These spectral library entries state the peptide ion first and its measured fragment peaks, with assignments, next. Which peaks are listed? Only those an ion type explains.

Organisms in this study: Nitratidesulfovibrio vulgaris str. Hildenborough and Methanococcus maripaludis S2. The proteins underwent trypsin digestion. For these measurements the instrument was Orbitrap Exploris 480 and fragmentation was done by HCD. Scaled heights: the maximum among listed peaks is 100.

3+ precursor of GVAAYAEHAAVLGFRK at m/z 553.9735
110.0717 10% = Imm-H, 115.0871 7% = internal AA-CO, 120.0813 7% = Imm-F
129.1027 100% = a2, 130.0871 6% = y1-NH3, 136.0762 25% = Imm-Y
143.0822 5% = internal AA, 147.1135 7% = y1, 157.0978 40% = b2
207.1134 4% = internal AY-CO, 228.1353 25% = b3, 235.1087 5% = internal AY
299.1726 5% = b4, 306.1461 8% = internal AAY, 338.1488 4% = internal AEH
377.1810 4% = internal AAYA, 379.2112 3% = internal HAAV, 391.1837 3% = b8-H2O++
409.1823 4% = internal AEHA, 499.8006 24% = y9++, 501.9426 3% = y14+++
507.3069 18% = y4, 564.3267 11% = y10++, 599.8406 23% = y11++
679.3552 3% = b14++, 681.3728 54% = y12++, 716.8915 41% = y13++
719.4609 11% = y6, 743.4012 4% = y14-H2O++, 752.4108 89% = y14++
790.4979 26% = y7, 861.5374 27% = y8, 941.4466 3% = b10
998.5971 18% = y9, 1127.6379 7% = y10, 1198.6686 5% = y11
Probability: 99%

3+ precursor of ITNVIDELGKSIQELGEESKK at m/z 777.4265
129.1025 100% = y1-H2O, 147.1135 8% = y1, 186.1240 24% = internal GK
187.1446 32% = a2, 197.1294 15% = b2-H2O, 214.1200 14% = internal NV
215.1397 27% = b2, 216.0978 12% = internal TN, 229.1199 8% = internal ID
311.1722 29% = b3-H2O, 315.1670 17% = internal TNV, 329.1830 33% = b3
358.1627 8% = internal IDE, 362.2412 9% = y3, 400.2574 29% = a4
411.2238 6% = b4-NH3, 428.2520 33% = b4, 491.2822 8% = y4
677.3466 29% = y6, 716.8899 17% = y13++, 771.7532 11% = p-NH3+++
773.4327 18% = y14++, 790.4319 13% = y7, 828.9509 9% = y15-H2O++
837.9575 13% = y15++, 886.9507 8% = y16-NH3++, 895.4669 69% = y16++
919.4763 19% = y8, 943.4995 10% = y17-NH3++, 952.0087 96% = y17++
1001.5417 28% = y18++, 1047.5378 19% = y9, 1049.5575 6% = y19-H2O++
1058.5680 60% = y19++, 1066.5903 9% = b10-NH3, 1100.5873 9% = y20-NH3++
1109.0944 35% = y20++, 1160.6138 7% = y10, 1247.6488 22% = y11
1432.7841 11% = y13
Probability: 99%

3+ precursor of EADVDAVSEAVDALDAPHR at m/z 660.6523
102.0555 22% = a1, 110.0717 23% = Imm-H, 173.0928 28% = a2
175.1198 32% = y1, 183.0768 19% = b2-H2O, 201.0880 14% = b2
288.1200 24% = a3, 298.1045 24% = b3-H2O, 316.1138 18% = b3
387.1906 21% = internal AVSE, 397.1725 21% = b4-H2O, 409.2326 46% = y3
480.2694 64% = y4, 512.1992 24% = b5-H2O, 532.7826 9% = y10++
573.2505 16% = a6, 583.2344 16% = b6-H2O, 595.2968 60% = y5
601.2515 10% = b6, 640.8192 17% = y12++, 672.3242 11% = a7
700.3154 9% = b7, 708.3803 39% = y6, 779.4219 39% = y7
783.3810 9% = y15++, 894.4473 100% = y8, 993.5175 46% = y9
1064.5555 40% = y10, 1193.5891 14% = y11, 1280.6268 38% = y12
Probability: 99%

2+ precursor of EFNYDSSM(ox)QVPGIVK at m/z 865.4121
102.0559 2% = a1, 120.0813 5% = Imm-F, 129.1028 15% = y1-H2O
130.0874 4% = y1-NH3, 136.0764 10% = Imm-Y, 143.1191 2% = internal GI-CO
147.1132 10% = y1, 155.0822 2% = internal PG, 171.1138 2% = internal GI
228.1370 2% = internal QV, 246.1825 12% = y2, 249.1247 13% = a2
250.1203 8% = internal NY-CO, 259.1096 9% = b2-H2O, 262.1206 2% = internal FN
268.1664 7% = internal PGI, 276.1031 2% = internal M(ox)Q, 277.1202 8% = b2
278.1161 6% = internal NY, 367.2358 8% = internal VPGI, 373.1517 22% = b3-H2O
391.1635 11% = b3, 393.1450 3% = internal NYD, 416.2893 5% = y4
513.3422 100% = y5, 536.2148 5% = b4-H2O, 554.2307 2% = b4
612.4139 8% = y6, 723.4461 3% = y7-NH3, 738.2768 3% = b6-H2O
740.4699 6% = y7, 825.3074 2% = b7-H2O, 887.5042 5% = y8
910.5422 4% = y9-CH4SO, 974.5441 9% = y9, 997.5772 6% = y10-CH4SO
1061.5717 15% = y10, 1112.6055 8% = y11-CH4SO, 1158.5834 2% = y11-H2O
1176.5975 20% = y11, 1339.6613 6% = y12
Probability: 99%

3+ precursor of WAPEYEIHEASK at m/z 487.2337
102.0553 9% = Imm-E, 110.0714 13% = Imm-H, 129.1025 39% = y1-H2O
130.0866 4% = y1-NH3, 136.0759 100% = Imm-Y, 147.1133 10% = y1
159.0916 26% = Imm-W, 230.1294 31% = a2, 234.1464 8% = y2
258.1240 15% = b2, 305.1822 8% = y3, 342.6893 5% = y6++
390.1695 6% = internal PEY, 401.5289 23% = y10+++, 416.2144 29% = y4-H2O
434.2246 11% = y4, 481.5602 5% = p-NH3+++, 519.2108 9% = internal PEYE
544.2593 9% = y9-H2O++, 553.2639 7% = y9++, 571.2849 21% = y5
592.7839 4% = y10-H2O++, 601.7888 45% = y10++, 637.3085 9% = y11++
684.3700 14% = y6, 813.4094 14% = y7, 976.4760 34% = y8
1105.5183 18% = y9
Probability: 99%